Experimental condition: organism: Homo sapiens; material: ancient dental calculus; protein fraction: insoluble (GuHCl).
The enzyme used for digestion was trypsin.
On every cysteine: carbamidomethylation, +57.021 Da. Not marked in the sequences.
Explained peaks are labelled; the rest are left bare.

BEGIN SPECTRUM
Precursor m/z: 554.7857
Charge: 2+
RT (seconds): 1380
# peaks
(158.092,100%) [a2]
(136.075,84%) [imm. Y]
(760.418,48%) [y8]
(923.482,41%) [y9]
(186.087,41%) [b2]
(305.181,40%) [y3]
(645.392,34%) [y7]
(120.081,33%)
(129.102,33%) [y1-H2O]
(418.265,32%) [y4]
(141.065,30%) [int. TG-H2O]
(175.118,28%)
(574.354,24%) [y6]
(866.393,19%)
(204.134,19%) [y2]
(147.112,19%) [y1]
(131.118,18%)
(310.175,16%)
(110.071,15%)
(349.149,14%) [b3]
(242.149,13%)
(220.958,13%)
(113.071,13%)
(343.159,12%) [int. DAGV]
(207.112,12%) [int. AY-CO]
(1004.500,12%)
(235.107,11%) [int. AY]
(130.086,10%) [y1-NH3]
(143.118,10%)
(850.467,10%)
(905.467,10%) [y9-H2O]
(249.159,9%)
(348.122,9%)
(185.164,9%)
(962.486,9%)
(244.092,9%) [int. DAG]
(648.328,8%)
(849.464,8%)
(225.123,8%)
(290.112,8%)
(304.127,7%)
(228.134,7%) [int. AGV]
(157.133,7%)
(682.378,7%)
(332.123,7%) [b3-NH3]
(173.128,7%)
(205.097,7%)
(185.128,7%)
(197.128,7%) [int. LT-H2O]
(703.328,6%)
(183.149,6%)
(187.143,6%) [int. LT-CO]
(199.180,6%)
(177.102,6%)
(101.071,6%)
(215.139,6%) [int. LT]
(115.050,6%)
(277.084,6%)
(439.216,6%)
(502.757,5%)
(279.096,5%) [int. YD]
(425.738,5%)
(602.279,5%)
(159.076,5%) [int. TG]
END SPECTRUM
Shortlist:
* NAYDAGVLTGK [0.99]
PTMs: none | Monoisotopic mass: 1107.5560 Da | Precursor mass error: +0.7 ppm | Share of listed intensity explained: 64% | Cleavages seen: 8 of 10 | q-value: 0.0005 | Stretches of unproven order: N1-A2, G6-V7